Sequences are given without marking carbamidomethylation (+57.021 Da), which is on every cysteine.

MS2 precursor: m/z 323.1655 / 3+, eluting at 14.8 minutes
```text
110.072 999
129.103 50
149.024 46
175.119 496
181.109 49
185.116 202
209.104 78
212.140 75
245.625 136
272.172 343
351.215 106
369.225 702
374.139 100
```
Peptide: KM[Oxidation]DAHPPR
Confidence: 0.90
Other candidates: nothing close
Modifications: oxidation on M2; Intensity explained: 93%; Neutral mass: 966.475 Da
Fragment annotation:
mz,ion
110.072,H immonium
369.225,y3
175.119,y1
272.172,y2
185.116,y3++
351.215,y3-H2O
374.139,b3-NH3
209.104,int AH
212.140,b2-CH4SO
181.109,int AH-CO

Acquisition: The sample comes from Equus caballus. Sample details: material: synovial fluid; digestion: Lys-C then trypsin. Peptides were generated by digestion with trypsin. Instrument of acquisition: Q Exactive.